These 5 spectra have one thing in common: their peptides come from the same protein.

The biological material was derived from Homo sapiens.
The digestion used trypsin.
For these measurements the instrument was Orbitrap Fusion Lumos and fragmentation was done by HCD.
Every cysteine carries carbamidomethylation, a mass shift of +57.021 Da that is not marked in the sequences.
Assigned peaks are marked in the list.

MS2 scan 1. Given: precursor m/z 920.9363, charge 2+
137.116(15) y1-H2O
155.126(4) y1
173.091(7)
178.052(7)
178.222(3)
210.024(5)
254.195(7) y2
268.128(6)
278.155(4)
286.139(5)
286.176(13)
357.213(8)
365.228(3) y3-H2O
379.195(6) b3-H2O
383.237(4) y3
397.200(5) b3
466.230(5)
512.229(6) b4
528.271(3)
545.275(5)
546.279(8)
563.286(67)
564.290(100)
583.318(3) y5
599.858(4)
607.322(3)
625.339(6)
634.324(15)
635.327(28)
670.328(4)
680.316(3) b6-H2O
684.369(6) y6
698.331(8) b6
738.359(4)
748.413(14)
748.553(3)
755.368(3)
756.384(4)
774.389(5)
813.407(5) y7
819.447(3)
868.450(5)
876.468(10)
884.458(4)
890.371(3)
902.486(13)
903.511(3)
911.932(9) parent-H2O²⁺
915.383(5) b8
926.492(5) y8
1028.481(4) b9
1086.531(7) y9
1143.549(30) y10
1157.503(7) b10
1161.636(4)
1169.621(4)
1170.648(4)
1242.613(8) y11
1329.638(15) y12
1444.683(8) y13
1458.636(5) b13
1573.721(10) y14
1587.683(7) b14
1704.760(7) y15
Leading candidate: K(+8.01)MEDSVGCLETAEEVK(+8.01) - almost certain

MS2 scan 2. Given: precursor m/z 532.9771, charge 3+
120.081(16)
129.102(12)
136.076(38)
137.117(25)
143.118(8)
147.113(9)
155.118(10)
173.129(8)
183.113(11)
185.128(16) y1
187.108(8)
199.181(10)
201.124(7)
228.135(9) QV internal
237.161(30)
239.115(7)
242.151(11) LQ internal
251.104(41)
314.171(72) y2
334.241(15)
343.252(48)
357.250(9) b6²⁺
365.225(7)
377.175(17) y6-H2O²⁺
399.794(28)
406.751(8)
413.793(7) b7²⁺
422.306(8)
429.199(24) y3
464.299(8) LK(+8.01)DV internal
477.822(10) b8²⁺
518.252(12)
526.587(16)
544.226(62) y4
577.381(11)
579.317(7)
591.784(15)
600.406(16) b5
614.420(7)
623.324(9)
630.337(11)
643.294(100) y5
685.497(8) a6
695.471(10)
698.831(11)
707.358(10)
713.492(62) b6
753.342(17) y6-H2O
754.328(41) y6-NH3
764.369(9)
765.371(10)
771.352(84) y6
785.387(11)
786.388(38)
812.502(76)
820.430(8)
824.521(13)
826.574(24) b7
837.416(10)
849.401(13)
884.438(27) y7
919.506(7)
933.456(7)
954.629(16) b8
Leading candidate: K(+8.01)LK(+8.01)DVLLQVDDER(+10.01) - almost certain

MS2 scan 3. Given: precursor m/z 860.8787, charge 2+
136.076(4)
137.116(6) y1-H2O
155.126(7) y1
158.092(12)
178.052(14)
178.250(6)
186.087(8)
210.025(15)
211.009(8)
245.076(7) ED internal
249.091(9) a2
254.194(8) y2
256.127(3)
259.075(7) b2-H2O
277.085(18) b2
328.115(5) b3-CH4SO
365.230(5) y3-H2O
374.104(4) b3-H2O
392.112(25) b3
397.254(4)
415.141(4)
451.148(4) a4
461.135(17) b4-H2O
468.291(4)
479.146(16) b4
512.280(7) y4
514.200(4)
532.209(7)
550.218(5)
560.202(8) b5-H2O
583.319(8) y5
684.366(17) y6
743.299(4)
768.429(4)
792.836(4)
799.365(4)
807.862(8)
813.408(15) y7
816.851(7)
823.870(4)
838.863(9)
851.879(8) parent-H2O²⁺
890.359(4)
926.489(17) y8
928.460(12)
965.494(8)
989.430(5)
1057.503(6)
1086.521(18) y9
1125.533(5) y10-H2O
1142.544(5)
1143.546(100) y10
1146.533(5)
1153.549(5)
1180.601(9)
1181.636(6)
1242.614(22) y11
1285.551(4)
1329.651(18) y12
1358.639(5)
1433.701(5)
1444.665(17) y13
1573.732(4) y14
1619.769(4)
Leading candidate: M(+15.99)EDSVGCLETAEEVK(+8.01) - almost certain

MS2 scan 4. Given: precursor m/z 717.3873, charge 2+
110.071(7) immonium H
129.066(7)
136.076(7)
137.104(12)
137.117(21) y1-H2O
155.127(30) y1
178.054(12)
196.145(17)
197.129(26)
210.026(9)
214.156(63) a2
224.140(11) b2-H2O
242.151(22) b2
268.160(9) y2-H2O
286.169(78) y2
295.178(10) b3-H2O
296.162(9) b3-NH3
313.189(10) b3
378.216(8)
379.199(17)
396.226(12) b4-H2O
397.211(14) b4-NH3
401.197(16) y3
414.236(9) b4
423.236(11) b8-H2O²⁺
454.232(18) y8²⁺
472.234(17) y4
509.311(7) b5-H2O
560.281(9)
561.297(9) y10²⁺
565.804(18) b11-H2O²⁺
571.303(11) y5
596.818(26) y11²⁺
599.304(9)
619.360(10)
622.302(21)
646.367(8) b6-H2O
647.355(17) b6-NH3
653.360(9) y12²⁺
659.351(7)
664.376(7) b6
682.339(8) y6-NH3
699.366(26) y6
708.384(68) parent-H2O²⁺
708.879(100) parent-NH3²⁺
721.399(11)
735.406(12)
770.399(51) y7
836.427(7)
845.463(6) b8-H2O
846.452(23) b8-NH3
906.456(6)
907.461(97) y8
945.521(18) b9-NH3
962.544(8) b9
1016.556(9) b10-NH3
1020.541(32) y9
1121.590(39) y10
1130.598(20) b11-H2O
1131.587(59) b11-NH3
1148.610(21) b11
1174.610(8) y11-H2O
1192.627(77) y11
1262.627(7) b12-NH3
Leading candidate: QIATLHAQVADMK(+8.01) - almost certain

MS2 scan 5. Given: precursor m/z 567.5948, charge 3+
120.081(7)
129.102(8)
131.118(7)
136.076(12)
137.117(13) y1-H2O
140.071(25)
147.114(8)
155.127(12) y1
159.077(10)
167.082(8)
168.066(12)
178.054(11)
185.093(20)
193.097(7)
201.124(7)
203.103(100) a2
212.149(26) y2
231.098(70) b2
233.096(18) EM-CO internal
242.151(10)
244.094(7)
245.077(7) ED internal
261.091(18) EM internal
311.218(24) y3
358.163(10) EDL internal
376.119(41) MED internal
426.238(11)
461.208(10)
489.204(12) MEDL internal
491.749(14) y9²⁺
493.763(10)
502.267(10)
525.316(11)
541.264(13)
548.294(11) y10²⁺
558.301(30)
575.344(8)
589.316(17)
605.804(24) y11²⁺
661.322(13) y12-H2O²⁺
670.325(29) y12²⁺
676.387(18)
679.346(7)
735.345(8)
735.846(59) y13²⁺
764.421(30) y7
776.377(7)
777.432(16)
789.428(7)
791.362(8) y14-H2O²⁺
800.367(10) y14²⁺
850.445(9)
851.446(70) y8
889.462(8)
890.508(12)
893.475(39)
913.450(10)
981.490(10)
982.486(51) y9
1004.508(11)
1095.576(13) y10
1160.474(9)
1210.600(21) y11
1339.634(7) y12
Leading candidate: TEMEDLMSSK(+8.01)DDVGK(+8.01) - almost certain

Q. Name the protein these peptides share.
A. Myosin-9 (MYH9, P35579).